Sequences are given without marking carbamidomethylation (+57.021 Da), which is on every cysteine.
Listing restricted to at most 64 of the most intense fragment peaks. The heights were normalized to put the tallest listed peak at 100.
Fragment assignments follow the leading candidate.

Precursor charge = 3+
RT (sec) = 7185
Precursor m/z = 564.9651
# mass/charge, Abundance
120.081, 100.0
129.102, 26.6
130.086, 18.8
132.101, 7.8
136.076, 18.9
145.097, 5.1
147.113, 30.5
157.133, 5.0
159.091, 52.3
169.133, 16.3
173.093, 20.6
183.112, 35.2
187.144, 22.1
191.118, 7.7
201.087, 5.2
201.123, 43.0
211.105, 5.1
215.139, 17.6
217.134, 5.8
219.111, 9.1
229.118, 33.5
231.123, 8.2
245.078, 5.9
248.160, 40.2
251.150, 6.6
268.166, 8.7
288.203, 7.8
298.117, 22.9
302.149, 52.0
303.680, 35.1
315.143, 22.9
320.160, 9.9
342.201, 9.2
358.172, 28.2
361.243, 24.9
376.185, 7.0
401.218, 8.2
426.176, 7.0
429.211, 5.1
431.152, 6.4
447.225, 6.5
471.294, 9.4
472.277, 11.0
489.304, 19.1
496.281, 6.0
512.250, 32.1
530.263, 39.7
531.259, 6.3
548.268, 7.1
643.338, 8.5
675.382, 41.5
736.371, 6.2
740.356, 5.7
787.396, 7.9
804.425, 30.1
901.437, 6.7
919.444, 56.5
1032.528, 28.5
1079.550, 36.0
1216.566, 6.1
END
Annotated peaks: y1 147.113; y2 248.160; y3 361.243; y4 489.304; y5 675.382; y6 804.425; y7 919.444; y8 1032.528; b2 229.118; b3 376.185; b4 447.225; b5 548.268; y1-H2O 129.102; y1-NH3 130.086; y4-H2O 471.294; y4-NH3 472.277; y6-NH3 787.396; y7-H2O 901.437; b2-H2O 211.105; b3-H2O 358.172; b4-H2O 429.211; b5-H2O 530.263; b6-H2O 643.338; a2 201.123; int AT-CO 145.097; int AT 173.093; int TI-CO 187.144; int FA-CO 191.118; int TI 215.139; int FA 219.111; int DE 245.078; int FAT-H2O 302.149; int WQ 315.143; int FAT 320.160; int ILD 342.201; int DEW 431.152; F immonium 120.081; W immonium 159.091
Ranking:
- EVFATILDEWQLTK: 99%
PTMs: none
Molecular formula: C79H121N17O24
Calculated monoisotopic mass: 1691.8770 Da
Error: -2.1 ppm
Matched intensity: 75%
Bond coverage: 12 of 13
Organism: Streptococcus mutans
Measured neutral mass: 1691.873 Da
Order not shown by the fragments: E1-V2

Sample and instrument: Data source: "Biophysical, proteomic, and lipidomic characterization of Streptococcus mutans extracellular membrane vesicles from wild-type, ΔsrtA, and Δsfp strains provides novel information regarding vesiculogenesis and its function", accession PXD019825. Sample from Streptococcus mutans serotype C. Sample details: material: cytoplasmic membrane; medium: Terleckyj defined medium; genotype: wild type. Proteins were proteolysed with trypsin. Measurements were performed with Q Exactive HF as the instrument.